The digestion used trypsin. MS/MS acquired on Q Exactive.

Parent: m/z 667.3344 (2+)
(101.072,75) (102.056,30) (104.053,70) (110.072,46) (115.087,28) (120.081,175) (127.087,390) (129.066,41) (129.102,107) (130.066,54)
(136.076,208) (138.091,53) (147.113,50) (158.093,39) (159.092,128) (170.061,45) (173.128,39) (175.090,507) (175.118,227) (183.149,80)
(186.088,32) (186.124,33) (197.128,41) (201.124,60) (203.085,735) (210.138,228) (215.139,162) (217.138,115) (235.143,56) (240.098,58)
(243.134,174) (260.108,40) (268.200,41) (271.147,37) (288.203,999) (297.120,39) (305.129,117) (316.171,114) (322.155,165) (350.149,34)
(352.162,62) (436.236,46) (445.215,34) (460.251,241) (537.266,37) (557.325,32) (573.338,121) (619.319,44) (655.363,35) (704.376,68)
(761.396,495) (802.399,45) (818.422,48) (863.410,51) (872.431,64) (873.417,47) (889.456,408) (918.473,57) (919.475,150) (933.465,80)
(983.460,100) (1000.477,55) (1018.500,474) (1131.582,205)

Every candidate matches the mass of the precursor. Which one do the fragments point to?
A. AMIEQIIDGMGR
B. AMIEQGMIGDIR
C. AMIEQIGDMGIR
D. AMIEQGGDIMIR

Option B. Matching b and y ions: 8 for A, 12 for B, 9 for C and 10 for D.

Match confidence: 0.99
Assigned peaks:
| m/z | ion |
|---|---|
| 175.118 | y1 |
| 288.203 | y2 |
| 460.251 | y4 |
| 573.338 | y5 |
| 704.376 | y6 |
| 761.396 | y7 |
| 889.456 | y8 |
| 1018.500 | y9 |
| 1131.582 | y10 |
| 203.085 | b2 |
| 316.171 | b3 |
| 445.215 | b4 |
| 158.093 | y1-NH3 |
| 872.431 | y8-NH3 |
| 175.090 | a2 |
| 186.088 | int QG |
| 215.139 | int IE-CO |
| 243.134 | int IE |
| 101.072 | Imm-Q |
| 102.056 | Imm-E |
| 104.053 | Imm-M |